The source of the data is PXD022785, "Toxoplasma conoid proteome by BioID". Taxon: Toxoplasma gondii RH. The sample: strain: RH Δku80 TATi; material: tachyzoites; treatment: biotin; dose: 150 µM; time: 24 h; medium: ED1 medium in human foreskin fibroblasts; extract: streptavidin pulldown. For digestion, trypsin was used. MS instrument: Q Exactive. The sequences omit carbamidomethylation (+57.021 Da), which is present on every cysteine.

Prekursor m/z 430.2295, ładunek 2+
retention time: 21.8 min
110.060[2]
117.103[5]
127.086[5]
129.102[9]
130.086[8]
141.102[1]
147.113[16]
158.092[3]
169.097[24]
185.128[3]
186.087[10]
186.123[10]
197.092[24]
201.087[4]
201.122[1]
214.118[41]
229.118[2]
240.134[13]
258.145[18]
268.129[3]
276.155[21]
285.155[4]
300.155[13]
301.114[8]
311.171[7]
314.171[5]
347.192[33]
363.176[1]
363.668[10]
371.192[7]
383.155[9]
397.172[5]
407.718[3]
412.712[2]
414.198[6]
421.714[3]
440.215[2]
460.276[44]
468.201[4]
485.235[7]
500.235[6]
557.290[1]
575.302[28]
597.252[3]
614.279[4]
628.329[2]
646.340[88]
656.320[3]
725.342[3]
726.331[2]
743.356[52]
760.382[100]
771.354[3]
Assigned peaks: 129.102: y1-H2O, 130.086: y1-NH3, 147.113: y1, 158.092: int. NA-CO, 185.128: int. LA, 186.087: int. NA, 186.123: a2, 197.092: b2-NH3, 201.087: int. AE, 201.122: int. DL-CO, 214.118: b2, 229.118: int. DL, 258.145: y2-H2O, 268.129: b3-NH3, 276.155: y2, 285.155: b3, 300.155: int. ADL, 301.114: int. NAD, 314.171: int. LAE, 347.192: y3, 371.192: int. ADLA, 383.155: b4-NH3, 414.198: int. NADL, 421.714: precursor-NH3^2, 460.276: y4, 557.290: y5-H2O, 575.302: y5, 628.329: y6-H2O, 646.340: y6, 743.356: y7-NH3, 760.382: y7
Leading candidate: VNADLAEK
Estimated probability: 99%
Other possibilities: nothing close
Modified residues: none
Molecular formula: C36H62N10O14
Calculated monoisotopic mass: 858.4447 Da
Mass error: -0.3 ppm
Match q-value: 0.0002
Protein's organism: Toxoplasma gondii
Neutral mass: 858.444 Da